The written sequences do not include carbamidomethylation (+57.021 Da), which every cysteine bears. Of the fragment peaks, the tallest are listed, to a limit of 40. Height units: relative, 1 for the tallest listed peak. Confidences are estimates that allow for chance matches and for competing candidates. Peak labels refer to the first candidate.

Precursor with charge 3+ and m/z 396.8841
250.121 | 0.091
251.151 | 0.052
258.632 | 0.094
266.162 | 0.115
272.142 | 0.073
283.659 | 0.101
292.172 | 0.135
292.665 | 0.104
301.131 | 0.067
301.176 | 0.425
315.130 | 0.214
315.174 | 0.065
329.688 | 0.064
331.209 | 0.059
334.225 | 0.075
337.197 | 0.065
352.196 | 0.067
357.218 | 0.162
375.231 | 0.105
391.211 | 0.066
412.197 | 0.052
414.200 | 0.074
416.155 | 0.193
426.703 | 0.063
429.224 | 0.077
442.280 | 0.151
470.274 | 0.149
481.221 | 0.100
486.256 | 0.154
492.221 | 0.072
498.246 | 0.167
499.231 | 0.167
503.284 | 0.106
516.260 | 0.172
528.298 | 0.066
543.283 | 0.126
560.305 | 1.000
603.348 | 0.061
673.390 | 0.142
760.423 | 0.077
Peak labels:
375.231 y3+ +EVK
503.284 y4+ +Q
560.305 y5+ +G
673.390 y6+ +L
337.197 y6++
760.423 y7+ +S
266.162 b2+ +KH
429.224 b3+ +Y
516.260 b4+ +S
258.632 b4++
315.174 b5++ +L
357.218 y3-H2O+
486.256 y4-NH3+
543.283 y5-NH3+
272.142 y5-NH3++
412.197 b3-NH3+
498.246 b4-H2O+
499.231 b4-NH3+
250.121 b4-NH3++
391.211 precursor-NH3+++
301.131 internal HY
315.130 internal GQE
414.200 internal GQEV
Candidate sequences:
1. KHYSLGQEVK (99%)
Modified residues: none
Precursor mass error: +0.5 ppm
Share of listed intensity explained: 64%
Bonds covered: 6 of 9

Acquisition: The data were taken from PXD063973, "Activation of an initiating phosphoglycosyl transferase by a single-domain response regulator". The biological material was derived from Myxococcus xanthus DK 1622. The proteins underwent trypsin digestion. The instrument in this experiment was Orbitrap Exploris 480; ions were fragmented by HCD.